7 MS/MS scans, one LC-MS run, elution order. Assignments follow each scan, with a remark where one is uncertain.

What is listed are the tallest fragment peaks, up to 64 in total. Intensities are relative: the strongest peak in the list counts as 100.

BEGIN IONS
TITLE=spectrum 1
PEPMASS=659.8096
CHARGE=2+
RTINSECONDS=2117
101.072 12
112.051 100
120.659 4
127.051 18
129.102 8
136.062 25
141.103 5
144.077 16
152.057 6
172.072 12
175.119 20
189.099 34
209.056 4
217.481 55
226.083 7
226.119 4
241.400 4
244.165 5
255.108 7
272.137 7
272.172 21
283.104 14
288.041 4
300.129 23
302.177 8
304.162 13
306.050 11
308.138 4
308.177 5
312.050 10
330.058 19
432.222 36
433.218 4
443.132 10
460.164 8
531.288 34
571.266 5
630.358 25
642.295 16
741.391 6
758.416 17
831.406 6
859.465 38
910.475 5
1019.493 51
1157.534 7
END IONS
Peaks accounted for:
ion	m/z
immonium Q	101.07
a1	144.08
b1	172.07
y1	175.12
a2	272.14
b2-NH3	283.10
b2	300.13
y2	304.16
y3	432.22
b3-NH3	443.13
b3	460.16
y4	531.29
y5	630.36
y6-NH3	741.39
y6	758.42
y7	859.47
y8	1019.49
Matches:
1) (cam)-NQC(cam)TQVVQER	fairly high

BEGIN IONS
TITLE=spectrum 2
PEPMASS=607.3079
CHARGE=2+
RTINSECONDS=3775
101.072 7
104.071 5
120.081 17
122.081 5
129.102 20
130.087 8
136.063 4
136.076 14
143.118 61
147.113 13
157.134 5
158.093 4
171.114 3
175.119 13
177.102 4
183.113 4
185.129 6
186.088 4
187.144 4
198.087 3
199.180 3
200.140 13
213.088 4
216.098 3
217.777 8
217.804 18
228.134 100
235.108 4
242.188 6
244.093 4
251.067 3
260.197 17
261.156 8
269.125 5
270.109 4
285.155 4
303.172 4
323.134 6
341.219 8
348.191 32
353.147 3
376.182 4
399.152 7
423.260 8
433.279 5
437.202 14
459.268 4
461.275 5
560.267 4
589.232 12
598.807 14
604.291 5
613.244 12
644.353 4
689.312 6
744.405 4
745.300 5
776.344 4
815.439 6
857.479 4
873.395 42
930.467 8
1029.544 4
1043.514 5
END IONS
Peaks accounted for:
ion	m/z
y1-H2O	129.10
y1-NH3	130.09
a1	143.12
y1	147.11
b1	171.11
a2	200.14
b2	228.13
y2	261.16
PGD internal	270.11
b3	341.22
y3	376.18
PGDE internal	399.15
y8(2+)	437.20
y5	604.29
PGDEVD internal	613.24
y7	776.34
y8	873.40
y10	1043.51
Matches:
1) (cam)-LGLPGDEVDNK	fairly high

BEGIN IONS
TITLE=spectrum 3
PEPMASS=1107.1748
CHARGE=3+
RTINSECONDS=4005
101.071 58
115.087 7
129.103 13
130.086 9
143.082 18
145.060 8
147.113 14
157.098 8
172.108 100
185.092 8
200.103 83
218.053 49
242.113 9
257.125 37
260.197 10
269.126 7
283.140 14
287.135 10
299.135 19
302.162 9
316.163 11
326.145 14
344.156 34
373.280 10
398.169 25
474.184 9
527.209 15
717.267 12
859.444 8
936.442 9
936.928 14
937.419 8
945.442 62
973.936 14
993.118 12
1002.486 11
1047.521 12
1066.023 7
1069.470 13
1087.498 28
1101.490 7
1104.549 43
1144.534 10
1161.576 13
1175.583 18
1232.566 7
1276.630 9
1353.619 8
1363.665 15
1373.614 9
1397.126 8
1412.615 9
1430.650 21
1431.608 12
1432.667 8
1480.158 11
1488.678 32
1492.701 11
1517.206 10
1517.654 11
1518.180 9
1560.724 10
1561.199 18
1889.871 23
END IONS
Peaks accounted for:
ion	m/z
a1	101.07
y1-H2O	129.10
y1-NH3	130.09
GS internal	145.06
y1	147.11
SP-CO internal	157.10
a2	172.11
SP internal	185.09
b2	200.10
GSP internal	242.11
b3	257.13
y2	260.20
PGQ internal	283.14
a4	316.16
b4-H2O	326.15
b4	344.16
y3	373.28
PGQD internal	398.17
PSSSD internal	474.18
PGQDE internal	527.21
y7	859.44
y18-H2O(2+)	936.44
y18-NH3(2+)	936.93
y18(2+)	945.44
y9	1047.52
y20(2+)	1066.02
p-NH3(3+)	1101.49
y10	1104.55
y11	1175.58
y12	1276.63
y13	1363.67
b14-H2O	1412.62
b14	1430.65
y28-NH3(2+)	1480.16
y28(2+)	1488.68
y14	1492.70
y30(2+)	1560.72
y18	1889.87
Matches:
1) (cam)-AAGSPSSSDQDEKLPGQDESTAGTSEQNDILK	very low

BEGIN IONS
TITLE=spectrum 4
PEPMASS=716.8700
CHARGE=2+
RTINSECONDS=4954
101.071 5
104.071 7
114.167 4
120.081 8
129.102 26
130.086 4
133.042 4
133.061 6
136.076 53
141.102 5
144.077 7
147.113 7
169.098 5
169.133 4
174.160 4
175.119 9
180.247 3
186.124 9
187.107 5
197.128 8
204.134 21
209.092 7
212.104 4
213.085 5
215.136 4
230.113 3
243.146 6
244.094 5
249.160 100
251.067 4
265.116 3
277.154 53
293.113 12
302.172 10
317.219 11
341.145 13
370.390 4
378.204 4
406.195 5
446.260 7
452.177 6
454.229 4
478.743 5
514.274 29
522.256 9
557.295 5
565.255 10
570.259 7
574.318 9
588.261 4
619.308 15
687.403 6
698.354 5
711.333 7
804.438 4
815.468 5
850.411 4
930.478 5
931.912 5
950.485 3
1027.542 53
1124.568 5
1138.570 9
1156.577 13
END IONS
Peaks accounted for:
ion	m/z
immonium Q	101.07
immonium Y	136.08
y1-H2O	186.12
y1-NH3	187.11
y1	204.13
PD internal	213.09
DQ internal	244.09
a2	249.16
YE-CO internal	265.12
b2	277.15
YE internal	293.11
y2	317.22
PDQ internal	341.15
a3	378.20
b3	406.20
y3	446.26
PDQL internal	454.23
y8(2+)	514.27
y4-NH3	557.30
y4	574.32
y5	687.40
PDQLQE internal	711.33
y6	815.47
y8	1027.54
y9-H2O	1138.57
y9	1156.58
Matches:
1) LYEPDQLQELK(cam)	low
2) LYEPDQLQE(cam)LK	very low

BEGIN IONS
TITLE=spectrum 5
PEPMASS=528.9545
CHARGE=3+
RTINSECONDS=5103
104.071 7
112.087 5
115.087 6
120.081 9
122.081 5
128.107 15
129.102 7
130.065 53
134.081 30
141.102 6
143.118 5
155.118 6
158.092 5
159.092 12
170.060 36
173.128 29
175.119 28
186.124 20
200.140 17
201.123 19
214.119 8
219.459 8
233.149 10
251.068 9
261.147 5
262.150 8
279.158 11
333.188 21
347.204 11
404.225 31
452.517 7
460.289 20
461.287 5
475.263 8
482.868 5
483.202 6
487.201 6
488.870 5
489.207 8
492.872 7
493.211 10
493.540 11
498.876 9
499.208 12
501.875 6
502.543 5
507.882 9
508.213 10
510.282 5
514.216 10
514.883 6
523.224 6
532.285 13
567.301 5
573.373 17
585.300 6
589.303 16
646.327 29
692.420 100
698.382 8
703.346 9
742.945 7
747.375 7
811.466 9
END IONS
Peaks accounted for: no assignments
Matches: not identified

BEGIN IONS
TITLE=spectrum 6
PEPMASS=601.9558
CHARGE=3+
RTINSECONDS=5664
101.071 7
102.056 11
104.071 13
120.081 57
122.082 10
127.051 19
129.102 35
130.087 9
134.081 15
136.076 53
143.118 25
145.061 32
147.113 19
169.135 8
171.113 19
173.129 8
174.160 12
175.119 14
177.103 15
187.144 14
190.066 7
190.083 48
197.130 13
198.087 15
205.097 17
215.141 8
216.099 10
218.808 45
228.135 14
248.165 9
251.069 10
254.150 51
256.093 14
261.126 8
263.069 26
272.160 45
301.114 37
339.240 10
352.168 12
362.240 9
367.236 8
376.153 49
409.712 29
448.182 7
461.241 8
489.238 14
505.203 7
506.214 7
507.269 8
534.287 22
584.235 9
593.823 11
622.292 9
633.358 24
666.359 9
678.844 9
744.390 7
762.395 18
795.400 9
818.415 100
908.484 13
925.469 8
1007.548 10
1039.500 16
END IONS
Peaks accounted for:
ion	m/z
immonium Q	101.07
immonium E	102.06
immonium F	120.08
y1-H2O	129.10
y1-NH3	130.09
immonium Y	136.08
a1	145.06
y1	147.11
b2	301.11
FGF internal	352.17
y3	362.24
b3	448.18
b4	505.20
y5	534.29
y6	633.36
y12(2+)	678.84
y7-H2O	744.39
y7	762.40
y8	925.47
y9	1039.50
Matches:
1) (cam)-DQFGFINYEVGDSKK	low
2) D(cam)QFGFINYEVGDSKK	very low

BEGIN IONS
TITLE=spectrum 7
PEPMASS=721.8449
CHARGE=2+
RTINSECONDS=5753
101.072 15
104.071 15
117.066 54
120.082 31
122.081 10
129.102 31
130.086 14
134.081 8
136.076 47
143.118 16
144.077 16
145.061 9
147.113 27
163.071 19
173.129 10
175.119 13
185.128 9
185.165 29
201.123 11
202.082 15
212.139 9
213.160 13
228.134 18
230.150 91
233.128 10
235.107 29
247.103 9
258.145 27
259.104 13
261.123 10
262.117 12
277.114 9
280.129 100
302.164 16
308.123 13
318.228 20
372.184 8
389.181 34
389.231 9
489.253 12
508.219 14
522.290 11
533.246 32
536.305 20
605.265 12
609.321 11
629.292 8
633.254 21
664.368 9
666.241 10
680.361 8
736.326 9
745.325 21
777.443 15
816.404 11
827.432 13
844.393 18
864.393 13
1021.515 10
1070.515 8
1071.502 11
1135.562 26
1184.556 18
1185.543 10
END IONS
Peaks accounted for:
ion	m/z
immonium Q	101.07
a1	117.07
immonium F	120.08
y1-H2O	129.10
y1-NH3	130.09
immonium Y	136.08
b1	145.06
y1	147.11
y2-H2O	258.15
a2	280.13
b2	308.12
y6(2+)	389.23
y4	536.31
y5	664.37
b5	666.24
y6	777.44
y8	1021.52
y9	1135.56
Matches:
1) (cam)-SYNDELQFLEK	medium

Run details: Origin (species): Homo sapiens. The sample: material: CD4+ T helper cells (TH0 culture); treatment: UV crosslinking; extract: oligo-dT RNA interactome capture eluate, RNase treated. The peptides come from proteins digested with trypsin. The instrument in this experiment was Q Exactive HF; ions were fragmented by HCD.